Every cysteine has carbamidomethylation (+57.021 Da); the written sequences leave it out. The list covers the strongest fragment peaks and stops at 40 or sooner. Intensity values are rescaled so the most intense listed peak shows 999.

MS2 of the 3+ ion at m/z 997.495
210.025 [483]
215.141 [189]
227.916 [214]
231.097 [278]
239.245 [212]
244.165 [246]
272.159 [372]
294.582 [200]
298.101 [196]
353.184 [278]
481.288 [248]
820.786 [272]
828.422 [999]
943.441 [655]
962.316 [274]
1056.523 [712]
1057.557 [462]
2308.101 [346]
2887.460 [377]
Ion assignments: a2 = 215.14, TE internal = 231.10, y2 = 272.16, b3-H2O = 353.18, y7 = 828.42, y8 = 943.44, y9 = 1056.52
Rank 1: EIQNK[Label:13C(6)15N(2)]IEVEADGQTEEILDSQNLNSR[Label:13C(6)15N(4)]
Estimated confidence: tentative
Observed mass: 2989.463 Da

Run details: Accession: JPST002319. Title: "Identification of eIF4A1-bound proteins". The sample was obtained from Homo sapiens. The protease used was trypsin. The measurements were made on Q Exactive.